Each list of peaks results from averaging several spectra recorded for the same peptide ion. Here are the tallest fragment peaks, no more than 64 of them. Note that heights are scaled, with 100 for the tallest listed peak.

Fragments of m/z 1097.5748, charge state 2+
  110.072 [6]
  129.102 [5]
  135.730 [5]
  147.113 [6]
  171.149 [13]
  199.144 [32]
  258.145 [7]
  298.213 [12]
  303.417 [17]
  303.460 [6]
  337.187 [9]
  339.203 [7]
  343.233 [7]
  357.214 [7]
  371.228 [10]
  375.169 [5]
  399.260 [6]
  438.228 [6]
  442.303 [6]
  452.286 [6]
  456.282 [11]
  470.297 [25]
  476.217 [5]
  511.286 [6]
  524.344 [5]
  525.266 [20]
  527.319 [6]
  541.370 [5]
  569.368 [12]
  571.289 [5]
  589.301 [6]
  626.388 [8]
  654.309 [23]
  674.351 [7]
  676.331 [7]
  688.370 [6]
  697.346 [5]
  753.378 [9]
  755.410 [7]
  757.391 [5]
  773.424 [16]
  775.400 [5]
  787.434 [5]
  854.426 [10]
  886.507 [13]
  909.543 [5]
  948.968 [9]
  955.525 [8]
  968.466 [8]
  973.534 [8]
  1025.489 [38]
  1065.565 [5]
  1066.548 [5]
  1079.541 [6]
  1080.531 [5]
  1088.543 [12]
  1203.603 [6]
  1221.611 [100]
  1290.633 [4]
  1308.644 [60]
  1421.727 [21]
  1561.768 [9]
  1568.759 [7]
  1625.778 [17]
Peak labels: 147.11 y1 +K | 337.19 y2 +W(kyn) | 525.27 y4 +ST | 654.31 y5 +E | 753.38 y6 +V | 854.43 y7 +T | 968.47 y8 +N | 1025.49 y9 +G | 1221.61 y11 +PV | 1308.64 y12 +S | 1421.73 y13 +L | 1568.76 y14 +M(ox) | 1625.78 y15 +G | 948.97 y18^2+ +TGL | 199.14 b2 +VV | 298.21 b3 +V | 399.26 b4 +T | 456.28 b5 +G | 569.37 b6 +L | 626.39 b7 +G | 773.42 b8 +M(ox) | 886.51 b9 +L | 973.53 b10 +S | 129.10 y1-H2O | 1203.60 y11-H2O | 1290.63 y12-H2O | 1561.77 y15-CH4SO | 755.41 b8-H2O | 909.54 b10-CH4SO | 955.53 b10-H2O | 171.15 a2 | 541.37 a6 | 1065.57 parent-CH4SO^2+ | 258.15 internal-VTG | 357.21 internal-VVTG | 371.23 internal-VTGL | 375.17 internal-GLGM(ox)
Candidate sequences:
- VVVTGLGM(ox)LSPVGNTVESTW(kyn)K [99%]
PTMs: oxidation on M8 and oxidation to kynurenine on W20 | Stretches of unproven order: P11-V12, S18-T19

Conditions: Sample origin: Escherichia coli. Acquired with HCD fragmentation.